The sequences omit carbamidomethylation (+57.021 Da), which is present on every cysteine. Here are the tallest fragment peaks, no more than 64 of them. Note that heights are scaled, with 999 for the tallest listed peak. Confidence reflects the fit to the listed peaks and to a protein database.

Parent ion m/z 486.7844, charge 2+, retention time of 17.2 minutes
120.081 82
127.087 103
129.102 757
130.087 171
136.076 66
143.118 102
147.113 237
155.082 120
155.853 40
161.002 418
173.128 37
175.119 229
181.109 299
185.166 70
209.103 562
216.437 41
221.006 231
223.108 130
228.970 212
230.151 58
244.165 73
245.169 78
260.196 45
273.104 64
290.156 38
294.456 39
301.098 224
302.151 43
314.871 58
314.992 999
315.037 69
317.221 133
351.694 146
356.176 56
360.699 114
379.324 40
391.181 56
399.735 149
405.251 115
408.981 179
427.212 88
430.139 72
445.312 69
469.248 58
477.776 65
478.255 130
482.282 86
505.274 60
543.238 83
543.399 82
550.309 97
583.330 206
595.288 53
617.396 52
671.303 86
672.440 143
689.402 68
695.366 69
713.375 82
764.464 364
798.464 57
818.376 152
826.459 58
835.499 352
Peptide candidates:
- HAFATKGIK [99%]
Modified residues: none
Chemical formula: C45H73N13O11
Calculated monoisotopic mass: 971.5553 Da
Intensity explained: 39%
Cleavages seen: 8 of 8
Order not fixed by the main ion series: none
Explained peaks:
m/z 147.113: y1+
m/z 260.196: y2+
m/z 317.221: y3+
m/z 445.312: y4+
m/z 617.396: y6+
m/z 764.464: y7+
m/z 835.499: y8+
m/z 209.103: b2+
m/z 356.176: b3+
m/z 427.212: b4+
m/z 713.375: b7+
m/z 826.459: b8+
m/z 129.102: y1-H2O+
m/z 130.087: y1-NH3+
m/z 695.366: b7-H2O+
m/z 181.109: a2+
m/z 798.464: a8+
m/z 477.776: prec-H2O++
m/z 120.081: imm(F)

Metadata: Digested with trypsin. Instrument = Orbitrap Exploris 480; fragmentation = HCD.